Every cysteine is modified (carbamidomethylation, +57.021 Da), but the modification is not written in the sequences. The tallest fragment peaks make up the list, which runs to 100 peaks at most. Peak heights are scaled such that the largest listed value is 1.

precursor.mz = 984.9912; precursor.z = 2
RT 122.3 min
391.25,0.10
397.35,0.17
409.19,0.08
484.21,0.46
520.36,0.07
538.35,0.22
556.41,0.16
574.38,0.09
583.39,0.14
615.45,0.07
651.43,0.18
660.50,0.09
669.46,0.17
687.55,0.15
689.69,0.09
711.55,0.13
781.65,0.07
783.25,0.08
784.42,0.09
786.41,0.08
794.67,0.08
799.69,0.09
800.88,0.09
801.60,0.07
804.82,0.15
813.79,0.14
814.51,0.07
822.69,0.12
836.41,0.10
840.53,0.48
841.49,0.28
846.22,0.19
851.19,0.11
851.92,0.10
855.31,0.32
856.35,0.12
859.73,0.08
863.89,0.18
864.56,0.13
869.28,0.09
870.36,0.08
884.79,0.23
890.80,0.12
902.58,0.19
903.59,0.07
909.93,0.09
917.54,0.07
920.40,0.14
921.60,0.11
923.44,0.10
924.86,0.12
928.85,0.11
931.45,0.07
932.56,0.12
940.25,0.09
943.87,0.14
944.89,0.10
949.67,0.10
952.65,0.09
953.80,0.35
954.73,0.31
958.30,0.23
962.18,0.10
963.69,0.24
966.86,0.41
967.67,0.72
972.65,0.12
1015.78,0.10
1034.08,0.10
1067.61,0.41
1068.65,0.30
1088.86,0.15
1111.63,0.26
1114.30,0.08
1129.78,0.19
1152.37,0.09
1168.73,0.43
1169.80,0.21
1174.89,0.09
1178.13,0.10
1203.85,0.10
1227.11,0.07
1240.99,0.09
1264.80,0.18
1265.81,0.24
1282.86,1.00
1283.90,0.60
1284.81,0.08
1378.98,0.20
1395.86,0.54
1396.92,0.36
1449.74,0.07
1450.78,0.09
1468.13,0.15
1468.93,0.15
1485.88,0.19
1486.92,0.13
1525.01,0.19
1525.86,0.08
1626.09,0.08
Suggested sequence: ELTTEINTNIEQVSSYK
Reliability: 99%
Formula: C84H137N21O33; Calculated mass: 1967.9688 Da; Precursor mass error: -0.5 ppm; Share of listed intensity explained: 48%; Bond coverage: 12 of 16; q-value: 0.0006; Observed mass: 1967.968 Da; Order taken from the database: E1-T3, S15-K17
Peak identities: y11 at 1282.86, y11 M+1 at 1283.90, y12 at 1395.86, y7 at 840.53, y4 at 484.21, y10 at 1168.73, y9 at 1067.61, y12 M+1 at 1396.92, y8 at 953.80, y9 M+1 at 1068.65, y7 M+1 at 841.49, b10-H2O at 1111.63, y10 M+1 at 1169.80, b10 at 1129.78, b13 at 1485.88, y13 at 1525.01, b8 at 902.58, y3 at 397.35, b6-H2O at 669.46, b5-H2O at 556.41, b13-NH3 at 1468.93, b6 at 687.55, y5 at 583.39, y14++ at 813.79, b13 M+1 at 1486.92, y6 at 711.55, b5 at 574.38, b7-NH3 at 784.42, y13 M+1 at 1525.86, y14 at 1626.09, b8 M+1 at 903.59, b7 at 801.60

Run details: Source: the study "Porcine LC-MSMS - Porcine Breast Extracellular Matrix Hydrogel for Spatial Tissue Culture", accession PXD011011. The sample was obtained from Sus scrofa domesticus. Sample details: material: decellularized breast fatty tissue extracellular matrix. Proteins were subjected to digestion with trypsin. These spectra were measured on LTQ Orbitrap Elite. Fragment m/z values are accurate only to about 0.5.